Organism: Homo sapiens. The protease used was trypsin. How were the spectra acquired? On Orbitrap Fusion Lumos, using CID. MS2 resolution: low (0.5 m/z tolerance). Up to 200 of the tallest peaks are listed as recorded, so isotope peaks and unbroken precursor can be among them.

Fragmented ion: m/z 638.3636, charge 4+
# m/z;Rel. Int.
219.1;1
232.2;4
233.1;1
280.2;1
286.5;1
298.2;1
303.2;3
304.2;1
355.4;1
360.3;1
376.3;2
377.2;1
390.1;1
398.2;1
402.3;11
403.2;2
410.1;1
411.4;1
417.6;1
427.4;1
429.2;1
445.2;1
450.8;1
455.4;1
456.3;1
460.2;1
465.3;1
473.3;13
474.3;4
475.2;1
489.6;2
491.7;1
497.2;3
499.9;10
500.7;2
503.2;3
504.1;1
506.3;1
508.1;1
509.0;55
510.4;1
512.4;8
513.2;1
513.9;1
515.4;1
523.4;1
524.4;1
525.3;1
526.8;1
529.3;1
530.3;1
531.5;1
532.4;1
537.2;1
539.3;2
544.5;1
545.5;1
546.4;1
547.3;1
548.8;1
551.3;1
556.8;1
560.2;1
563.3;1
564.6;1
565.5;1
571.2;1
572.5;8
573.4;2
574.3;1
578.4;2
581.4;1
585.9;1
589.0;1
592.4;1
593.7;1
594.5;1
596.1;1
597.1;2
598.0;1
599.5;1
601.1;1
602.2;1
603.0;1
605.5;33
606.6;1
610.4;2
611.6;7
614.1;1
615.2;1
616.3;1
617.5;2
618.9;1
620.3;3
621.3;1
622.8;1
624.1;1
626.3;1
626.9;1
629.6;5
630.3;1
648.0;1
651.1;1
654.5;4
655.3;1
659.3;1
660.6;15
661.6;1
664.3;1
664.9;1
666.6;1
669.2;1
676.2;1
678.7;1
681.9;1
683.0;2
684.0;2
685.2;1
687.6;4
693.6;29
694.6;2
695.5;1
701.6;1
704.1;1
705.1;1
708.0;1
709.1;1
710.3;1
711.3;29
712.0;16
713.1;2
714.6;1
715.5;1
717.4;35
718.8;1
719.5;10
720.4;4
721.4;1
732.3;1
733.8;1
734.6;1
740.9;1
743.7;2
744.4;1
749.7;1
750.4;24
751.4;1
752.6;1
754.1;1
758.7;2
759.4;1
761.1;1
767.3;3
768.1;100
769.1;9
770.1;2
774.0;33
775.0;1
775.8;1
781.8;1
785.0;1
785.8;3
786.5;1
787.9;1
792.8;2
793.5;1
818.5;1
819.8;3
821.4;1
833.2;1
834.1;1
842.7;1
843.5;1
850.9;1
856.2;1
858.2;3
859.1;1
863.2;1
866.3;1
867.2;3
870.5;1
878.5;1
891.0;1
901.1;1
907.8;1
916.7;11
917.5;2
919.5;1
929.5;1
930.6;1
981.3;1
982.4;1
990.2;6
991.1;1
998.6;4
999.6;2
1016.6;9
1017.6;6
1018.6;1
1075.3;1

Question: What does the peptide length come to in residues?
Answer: The peptide has 20 residues.

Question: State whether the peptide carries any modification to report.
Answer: Yes, specifically a TMT 6/10/11-plex tag on the N-terminus and a TMT 6/10/11-plex tag on K2.

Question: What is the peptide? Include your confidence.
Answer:
#1 (+229.16)-IK(+229.16)AEYEGDGIPTVFVAVAGR - near certain, 99%

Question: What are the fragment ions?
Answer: b(10)(2+) (768.1); y(10)(2+) (509.0); b(9)(2+) (711.3); y(5) (473.3); b(13)(2+) (916.7); y(4) (402.3); y(7) (719.5); y(10)-H2O(2+) (499.9); y(10) (1016.6); y(6) (572.5); y(10) 13C (1017.6); b(14)(2+) (990.2); y(2) (232.2); y(7) 13C (720.4); y(5) 13C (474.3); y(10)-H2O (998.6); b(12)(2+) (867.2); y(3) (303.2); b(6)(2+) (597.1); b(8)(2+) (683.0); y(4) 13C (403.2); y(6) 13C (573.4)

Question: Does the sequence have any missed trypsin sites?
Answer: Yes, 1; the enzyme did not cut after K2.